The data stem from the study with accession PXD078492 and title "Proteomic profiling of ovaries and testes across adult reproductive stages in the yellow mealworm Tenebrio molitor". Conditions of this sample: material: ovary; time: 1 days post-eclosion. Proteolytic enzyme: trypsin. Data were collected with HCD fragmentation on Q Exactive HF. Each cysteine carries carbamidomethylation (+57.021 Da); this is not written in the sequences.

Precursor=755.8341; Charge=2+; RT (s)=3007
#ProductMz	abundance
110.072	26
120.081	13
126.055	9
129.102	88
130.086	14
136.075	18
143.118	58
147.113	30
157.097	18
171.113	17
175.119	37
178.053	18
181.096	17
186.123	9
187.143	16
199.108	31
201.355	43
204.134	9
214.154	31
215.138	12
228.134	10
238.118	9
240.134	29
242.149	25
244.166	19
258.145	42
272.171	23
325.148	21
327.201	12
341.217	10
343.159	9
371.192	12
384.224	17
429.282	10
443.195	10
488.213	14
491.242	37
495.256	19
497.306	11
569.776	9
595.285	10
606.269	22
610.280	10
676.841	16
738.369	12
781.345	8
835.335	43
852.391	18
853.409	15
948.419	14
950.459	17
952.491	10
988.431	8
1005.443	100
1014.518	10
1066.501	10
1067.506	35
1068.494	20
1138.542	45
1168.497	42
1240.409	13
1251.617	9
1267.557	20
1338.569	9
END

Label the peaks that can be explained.
175.119 -> y1 +R; 491.242 -> y4 +GCV; 606.269 -> y5 +D; 835.335 -> y7 +ND; 948.419 -> y8 +I; 1005.443 -> y9 +G; 1168.497 -> y10 +Y; 343.159 -> b4; 988.431 -> y9-NH3; 325.148 -> b4-H2O; 488.213 -> b5-H2O; 136.075 -> immonium Y

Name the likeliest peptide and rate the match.
SGPTYGINDDGCVR
Match confidence: secure